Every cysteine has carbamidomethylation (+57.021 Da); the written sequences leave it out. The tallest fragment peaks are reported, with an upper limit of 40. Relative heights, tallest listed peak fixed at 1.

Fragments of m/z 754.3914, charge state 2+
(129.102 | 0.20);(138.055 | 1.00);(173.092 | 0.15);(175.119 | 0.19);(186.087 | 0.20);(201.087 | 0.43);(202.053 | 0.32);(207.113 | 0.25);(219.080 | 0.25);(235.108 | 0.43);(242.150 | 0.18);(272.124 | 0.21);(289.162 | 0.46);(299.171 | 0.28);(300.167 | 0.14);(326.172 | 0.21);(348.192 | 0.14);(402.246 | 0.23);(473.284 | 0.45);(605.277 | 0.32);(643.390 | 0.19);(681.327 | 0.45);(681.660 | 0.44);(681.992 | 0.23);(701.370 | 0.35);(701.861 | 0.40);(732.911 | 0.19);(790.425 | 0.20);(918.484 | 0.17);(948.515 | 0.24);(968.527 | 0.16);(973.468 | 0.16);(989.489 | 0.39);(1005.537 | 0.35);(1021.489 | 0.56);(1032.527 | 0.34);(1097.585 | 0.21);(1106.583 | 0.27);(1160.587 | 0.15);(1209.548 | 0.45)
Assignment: AYLQNQM[Oxidation]AVALGGR [secure]
Mods: oxidation on M7 | Bonds covered: 10 of 13 | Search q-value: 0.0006 | Order taken from the database: A1-Y2, A8-V9
Assignments: y1 = 175.119, a2 = 207.113, b2 = 235.108, internal-AVA = 242.150, y3 = 289.162, internal-ALGG = 299.171, b3 = 348.192, y4 = 402.246, y5 = 473.284, y7 = 643.390, y8 = 790.425, y9 = 918.484, y10-CH4SO = 968.527, y10 = 1032.527, y11 = 1160.587

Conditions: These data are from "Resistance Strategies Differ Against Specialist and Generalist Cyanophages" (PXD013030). Sample conditions: organism: Synechococcus; treatment: cyanophage infection. For digestion, trypsin was used. Instrument: Q Exactive, HCD.